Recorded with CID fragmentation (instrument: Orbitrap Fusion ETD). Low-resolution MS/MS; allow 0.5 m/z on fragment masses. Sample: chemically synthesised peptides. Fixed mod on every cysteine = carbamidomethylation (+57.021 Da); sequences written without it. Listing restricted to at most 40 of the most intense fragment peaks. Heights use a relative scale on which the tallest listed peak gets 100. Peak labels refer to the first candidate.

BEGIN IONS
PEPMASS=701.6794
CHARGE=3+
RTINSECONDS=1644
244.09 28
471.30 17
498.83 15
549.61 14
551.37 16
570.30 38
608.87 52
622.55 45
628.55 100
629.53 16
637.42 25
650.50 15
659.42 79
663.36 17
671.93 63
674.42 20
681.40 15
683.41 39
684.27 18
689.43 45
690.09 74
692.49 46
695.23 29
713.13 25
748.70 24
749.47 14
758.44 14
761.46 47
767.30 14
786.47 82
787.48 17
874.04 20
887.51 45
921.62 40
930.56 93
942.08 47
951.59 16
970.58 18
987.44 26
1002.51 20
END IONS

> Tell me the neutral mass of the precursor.
First m/z − 1.00728, then × 3: 2102.016 Da.

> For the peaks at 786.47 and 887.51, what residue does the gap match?
The interval measures 101.04 and matches threonine (T), residue mass 101.05.

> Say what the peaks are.
628.55 [y17+++]; 930.56 [b17++]; 786.47 [y7]; 659.42 [b12++]; 671.93 [y12++]; 608.87 [b11++]; 942.08 [y17++]; 761.46 [b7]; 887.51 [y8]; 921.62 [b17-H2O++]; 570.30 [y5]; 244.09 [y2]; 987.44 [b9]; 1002.51 [y9]; 874.04 [b16++]; 674.42 [b6]; 787.48 [y7 iso1]; 471.30 [y4]; 551.37 [b10++]; 650.50 [b12-H2O++]; 681.40 [y6-H2O]; 758.44 [b14-H2O++]; 767.30 [b14++]

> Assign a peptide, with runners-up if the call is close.
- YGPEKVSPENDTSEVNLPK	99%

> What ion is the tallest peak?
Peak m/z 628.55 -> y17+++: the last 17 residues (PEKVSPENDTSEVNLPK), charge 3+.

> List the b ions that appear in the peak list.
b6, b7, b9, b10, b11, b12, b14, b16 and b17.

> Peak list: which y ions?
y2, y4, y5, y7, y8, y9, y12 and y17.

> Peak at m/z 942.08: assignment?
m/z 942.08 represents y17++, namely the last 17 residues (PEKVSPENDTSEVNLPK), charge 2+.